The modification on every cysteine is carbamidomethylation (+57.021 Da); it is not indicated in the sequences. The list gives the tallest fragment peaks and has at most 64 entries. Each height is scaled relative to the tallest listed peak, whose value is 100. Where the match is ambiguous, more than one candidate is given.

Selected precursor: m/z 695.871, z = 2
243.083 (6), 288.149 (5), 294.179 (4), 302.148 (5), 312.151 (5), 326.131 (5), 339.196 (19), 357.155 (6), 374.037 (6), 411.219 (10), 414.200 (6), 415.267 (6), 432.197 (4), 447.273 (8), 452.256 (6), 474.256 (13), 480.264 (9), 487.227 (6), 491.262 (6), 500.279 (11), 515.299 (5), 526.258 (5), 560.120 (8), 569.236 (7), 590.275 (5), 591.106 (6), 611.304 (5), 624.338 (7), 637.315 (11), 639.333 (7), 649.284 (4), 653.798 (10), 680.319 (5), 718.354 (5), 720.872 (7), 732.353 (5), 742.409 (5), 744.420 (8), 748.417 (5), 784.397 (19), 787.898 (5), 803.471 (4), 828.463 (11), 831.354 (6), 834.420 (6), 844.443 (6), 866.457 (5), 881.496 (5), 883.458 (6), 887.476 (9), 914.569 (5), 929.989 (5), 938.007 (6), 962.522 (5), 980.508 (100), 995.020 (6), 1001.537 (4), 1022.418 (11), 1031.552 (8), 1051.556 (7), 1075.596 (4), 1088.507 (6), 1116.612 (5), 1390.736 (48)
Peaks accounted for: 474.256 (y4) | 637.315 (y5 +Y) | 784.397 (y6 +F) | 883.458 (y7 +V) | 980.508 (y8 +P) | 312.151 (b3 +[Glu->pyro-Glu]-EVT) | 411.219 (b4 +V)
Ranked matches:
- [Glu->pyro-Glu]-EVTVPVFYPTEK, very low, 35%
Neutral mass: 1389.727 Da

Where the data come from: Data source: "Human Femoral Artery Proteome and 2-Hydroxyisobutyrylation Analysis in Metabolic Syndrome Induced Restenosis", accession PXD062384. Sample organism: Homo sapiens. The proteins had been digested by trypsin. The instrument in this experiment was timsTOF Pro. Peaks come from MaxQuant's processed lists, in which most multiply charged fragments are given as 1+.